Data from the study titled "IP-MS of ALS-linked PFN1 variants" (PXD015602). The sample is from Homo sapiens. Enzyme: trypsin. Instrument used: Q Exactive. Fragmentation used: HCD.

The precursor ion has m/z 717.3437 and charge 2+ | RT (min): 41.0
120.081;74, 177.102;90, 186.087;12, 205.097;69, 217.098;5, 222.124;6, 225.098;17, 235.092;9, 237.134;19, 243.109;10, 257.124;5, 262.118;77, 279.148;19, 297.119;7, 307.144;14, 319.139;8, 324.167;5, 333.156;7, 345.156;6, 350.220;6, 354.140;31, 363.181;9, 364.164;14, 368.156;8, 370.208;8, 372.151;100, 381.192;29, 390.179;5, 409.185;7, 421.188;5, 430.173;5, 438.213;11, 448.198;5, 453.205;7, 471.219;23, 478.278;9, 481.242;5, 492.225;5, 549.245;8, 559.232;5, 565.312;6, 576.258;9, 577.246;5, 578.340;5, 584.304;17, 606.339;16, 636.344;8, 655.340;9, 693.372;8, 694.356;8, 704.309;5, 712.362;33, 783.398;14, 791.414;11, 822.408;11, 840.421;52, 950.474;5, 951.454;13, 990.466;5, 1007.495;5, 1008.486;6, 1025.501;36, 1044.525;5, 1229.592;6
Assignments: 235.092 = y2 | 372.151 = y3 | 471.219 = y4 | 584.304 = y5 | 655.340 = y6 | 712.362 = y7 | 783.398 = y8 | 840.421 = y9 | 1025.501 = y11 | 1229.592 = y13 | 205.097 = b2 | 262.118 = b3 | 409.185 = b4 | 354.140 = y3-H2O | 453.205 = y4-H2O | 694.356 = y7-H2O | 822.408 = y9-H2O | 950.474 = y10-H2O | 951.454 = y10-NH3 | 1007.495 = y11-H2O | 448.198 = b5-H2O | 576.258 = b6-H2O | 577.246 = b6-NH3 | 704.309 = b8-H2O | 1044.525 = b12-H2O | 177.102 = a2 | 381.192 = a4 | 186.087 = int(GQ) | 225.098 = int(HS) | 237.134 = int(VH) | 243.109 = int(GQG) | 257.124 = int(QGA) | 324.167 = int(VHS) | 333.156 = int(FGQ) | 350.220 = int(LVH) | 390.179 = int(GFGQ) | 120.081 = imm(F)
Proposed peptides:
- GFGFGQGAGALVHSE	very high, 99%
Precursor error: -0.5 ppm; Share of listed intensity explained: 79%; Bonds covered: 11 of 14; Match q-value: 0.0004; From protein: Cysteine and glycine-rich protein 1 (CSRP1, P21291); Taxon: Homo sapiens